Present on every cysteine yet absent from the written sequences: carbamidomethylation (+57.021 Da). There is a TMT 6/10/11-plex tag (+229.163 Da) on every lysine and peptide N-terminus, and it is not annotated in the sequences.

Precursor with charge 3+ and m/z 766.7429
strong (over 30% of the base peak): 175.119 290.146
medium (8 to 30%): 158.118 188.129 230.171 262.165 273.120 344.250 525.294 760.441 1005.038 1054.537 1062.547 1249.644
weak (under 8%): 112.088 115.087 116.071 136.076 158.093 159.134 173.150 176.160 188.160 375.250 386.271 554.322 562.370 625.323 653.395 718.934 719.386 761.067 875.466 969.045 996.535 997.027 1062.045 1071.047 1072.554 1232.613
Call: RGQVYATEDKTSVDDR
Confidence: probable
Modified residues: only the fixed ones; Elemental formula: C91[13C]8H162N26[15N]2O34; Calculated mass: 2297.2017 Da; Share of listed intensity explained: 68%; Cleavages seen: 4 of 15; Protein's organism: Mus musculus; Observed mass: 2297.207 Da
Assigned peaks: 290.15 [y2] | 175.12 [y1] | 230.17 [whole tag] | 1005.04 [b14(2+)] | 525.29 [y7(2+)] | 1249.64 [b9] | 273.12 [y2-NH3] | 1062.55 [b15(2+)] | 625.32 [b9(2+)] | 761.07 [parent-NH3(3+)] | 136.08 [immonium Y] | 996.54 [b14-NH3(2+)] | 158.09 [y1-NH3] | 1232.61 [b9-NH3] | 386.27 [b1] | 112.09 [immonium R-NH3] | 653.40 [b4-NH3] | 554.32 [b3-NH3]

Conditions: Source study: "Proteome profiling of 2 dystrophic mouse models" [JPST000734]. The sample was prepared from Mus musculus. Experimental condition: strain: C57BL/6 background; material: tibialis anterior muscle; health: mixed: healthy and Duchenne muscular dystrophy models; time: 80 weeks of age; multiplexed genotypes: wild type, mdx, mdx52 (3 mice each); fraction: IEF fraction 66. The peptides come from proteins digested with trypsin. Acquired on Q Exactive with HCD.